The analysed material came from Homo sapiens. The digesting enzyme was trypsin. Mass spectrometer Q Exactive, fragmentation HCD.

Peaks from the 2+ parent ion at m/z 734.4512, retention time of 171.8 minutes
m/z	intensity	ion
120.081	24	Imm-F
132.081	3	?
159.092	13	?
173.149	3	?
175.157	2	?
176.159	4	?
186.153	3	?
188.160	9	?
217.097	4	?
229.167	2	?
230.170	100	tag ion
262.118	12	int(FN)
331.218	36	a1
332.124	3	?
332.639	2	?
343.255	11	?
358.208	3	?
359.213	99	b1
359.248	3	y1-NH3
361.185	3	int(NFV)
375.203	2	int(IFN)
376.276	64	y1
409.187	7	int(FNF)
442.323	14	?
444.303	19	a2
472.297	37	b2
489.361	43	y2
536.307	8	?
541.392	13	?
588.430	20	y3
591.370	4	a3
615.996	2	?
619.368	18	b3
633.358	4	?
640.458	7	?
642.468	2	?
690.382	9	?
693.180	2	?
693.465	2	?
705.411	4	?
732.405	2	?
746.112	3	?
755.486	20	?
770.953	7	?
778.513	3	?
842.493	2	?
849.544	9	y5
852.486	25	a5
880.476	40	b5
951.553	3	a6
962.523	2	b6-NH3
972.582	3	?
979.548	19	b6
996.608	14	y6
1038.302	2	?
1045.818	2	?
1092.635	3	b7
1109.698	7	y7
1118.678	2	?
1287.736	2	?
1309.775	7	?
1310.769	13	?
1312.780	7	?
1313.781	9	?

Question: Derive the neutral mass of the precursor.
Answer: The value is 1466.888 Da, the product of (m/z − 1.00728) and 2.

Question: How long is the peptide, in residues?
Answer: It has 8 residues.

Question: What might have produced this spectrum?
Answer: (+229.16)-EIFNFVLK(+229.16)
Certainty: very high, 99%
Lower-ranked matches: none
Likely also present: (+229.16)-LVVVDFSATWC(+57.02)GPC(+57.02)K(+229.16)/3 at m/z 733.06, with b2 442.323 | y2 536.307 | b3 541.392 | y3 633.358 | b4 640.458 | y4 690.382 | b5 755.486